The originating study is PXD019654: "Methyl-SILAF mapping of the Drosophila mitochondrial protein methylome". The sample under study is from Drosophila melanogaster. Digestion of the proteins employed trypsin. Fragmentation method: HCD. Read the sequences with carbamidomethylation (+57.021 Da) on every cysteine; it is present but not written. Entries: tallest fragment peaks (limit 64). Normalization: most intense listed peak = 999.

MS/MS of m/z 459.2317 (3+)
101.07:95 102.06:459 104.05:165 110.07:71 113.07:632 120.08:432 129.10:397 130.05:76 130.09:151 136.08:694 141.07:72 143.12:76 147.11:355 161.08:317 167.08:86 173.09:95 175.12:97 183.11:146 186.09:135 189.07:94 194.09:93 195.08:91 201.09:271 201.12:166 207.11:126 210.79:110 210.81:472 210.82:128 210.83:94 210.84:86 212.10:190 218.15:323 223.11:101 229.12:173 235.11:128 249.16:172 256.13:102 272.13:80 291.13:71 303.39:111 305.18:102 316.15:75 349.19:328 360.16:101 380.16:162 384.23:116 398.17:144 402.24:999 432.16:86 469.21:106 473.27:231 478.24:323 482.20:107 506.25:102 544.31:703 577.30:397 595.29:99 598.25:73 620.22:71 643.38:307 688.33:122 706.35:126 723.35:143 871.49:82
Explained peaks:
  147.11 y1
  305.18 y3
  402.24 y4
  473.27 y5
  544.31 y6
  643.38 y7
  871.49 y9
  189.07 b2
  620.22 b7
  129.10 y1-H2O
  130.09 y1-NH3
  384.23 y4-H2O
  161.08 a2
  186.09 internal-GGA
  256.13 internal-PGT
  360.16 internal-MDL
  104.05 imm M
Sequences that fit: {"GMGGAMDLVAAPGTK": "99%"}
Mods: none
Elemental formula: C57H98N16O19S2
Error: +7.1 ppm
Bond coverage: 9 of 14
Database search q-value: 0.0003
Precursor neutral mass: 1374.673 Da
Stretches of unproven order: G1-M2, G3-M6, G13-T14
Another precursor seems to contribute: FSYAEAEVEMAK/3 at m/z 458.88, with y2 218.15, b2 235.11, y3 349.19, b3 398.17, b4 469.21, y4 478.24, y5 577.30, b5 598.25, y6 706.35